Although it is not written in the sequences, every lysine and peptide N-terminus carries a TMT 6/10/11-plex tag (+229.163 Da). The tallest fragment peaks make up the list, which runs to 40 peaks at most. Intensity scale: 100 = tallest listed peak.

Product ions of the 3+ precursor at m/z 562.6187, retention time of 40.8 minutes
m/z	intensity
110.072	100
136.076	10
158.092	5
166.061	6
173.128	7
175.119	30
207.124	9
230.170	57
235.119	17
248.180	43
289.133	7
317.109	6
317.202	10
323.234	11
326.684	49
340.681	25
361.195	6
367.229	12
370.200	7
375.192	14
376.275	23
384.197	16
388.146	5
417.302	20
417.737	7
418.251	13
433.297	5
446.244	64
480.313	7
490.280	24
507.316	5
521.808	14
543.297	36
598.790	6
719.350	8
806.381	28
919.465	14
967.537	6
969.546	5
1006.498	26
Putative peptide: SEPHSLSNDALMR (prob. 99%)
Modifications: only the fixed ones; Calculated monoisotopic mass: 1684.8406 Da; Explained intensity: 68%; Bond coverage: 9 of 12; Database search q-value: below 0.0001; Neutral mass: 1684.834 Da; Stretches of unproven order: N8-D9, A10-M12
Labelled peaks:
110.072,imm H
158.092,y1-NH3
175.119,y1
207.124,PH-CO internal
230.170,cleaved tag
235.119,PH internal
289.133,y2-NH3
317.109,SND internal
317.202,b1
340.681,b4 2+
375.192,b5-H2O 2+
384.197,b5 2+
388.146,SNDA internal
418.251,a2
446.244,b2
490.280,y4
543.297,b3
598.790,b9 2+
719.350,y6
806.381,y7
919.465,y8
1006.498,y9

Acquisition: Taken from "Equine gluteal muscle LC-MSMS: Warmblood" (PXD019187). Organism of origin: Equus caballus. The study asks which molecular changes drive myofibrillar myopathy (MFM) in Warmblood horses. Gluteus medius biopsies from 5 MFM and 4 control Warmblood horses were profiled by TMT10 quantitative proteomics alongside a separate mRNA-seq dataset. Conditions of this sample: strain: Warmblood; material: gluteus medius muscle; mixed groups: myofibrillar myopathy and control horses in one TMT10 set; extract: RIPA buffer protein extract, tryptic peptides. The protein sample was treated with trypsin for digestion. Acquired on Q Exactive HF.